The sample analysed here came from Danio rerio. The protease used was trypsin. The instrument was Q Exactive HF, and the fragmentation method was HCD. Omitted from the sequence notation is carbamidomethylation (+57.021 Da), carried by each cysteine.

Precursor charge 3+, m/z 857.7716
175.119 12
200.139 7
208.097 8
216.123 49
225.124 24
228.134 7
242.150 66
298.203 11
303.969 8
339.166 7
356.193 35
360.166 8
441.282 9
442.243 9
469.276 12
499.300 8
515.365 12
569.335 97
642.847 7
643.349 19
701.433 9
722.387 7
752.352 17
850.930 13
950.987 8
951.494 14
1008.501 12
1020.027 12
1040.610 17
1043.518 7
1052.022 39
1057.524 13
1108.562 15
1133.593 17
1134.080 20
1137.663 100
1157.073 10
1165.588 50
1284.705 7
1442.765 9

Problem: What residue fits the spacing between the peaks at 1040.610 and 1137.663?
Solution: The gap comes to 97.053. The residue that fits is proline (P), residue mass 97.053.

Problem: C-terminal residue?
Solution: Arginine (R).

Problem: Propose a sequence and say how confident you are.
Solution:
- LQNLSDSIEEGTM[+15.9949]PPELADVIKR [very strong]

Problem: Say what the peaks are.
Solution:
175.12: y(1)
200.14: y(3)-NH3 2+
225.12: b(2)-NH3
228.13: internal NL
242.15: b(2)
339.17: b(3)-NH3
356.19: b(3)
441.28: a(4)
469.28: b(4)
515.37: y(4)
569.34: y(10) 2+
642.85: y(11) 2+
701.43: y(6)
850.93: y(15) 2+
950.99: y(17) 2+
951.49: y(17) 2+ isotope
1008.50: y(18) 2+
1040.61: y(9)
1052.02: y(19) 2+
1108.56: y(20) 2+
1137.66: y(10)
1157.07: y(21)-NH3 2+
1165.59: y(21) 2+
1284.71: y(11)
1442.77: y(13)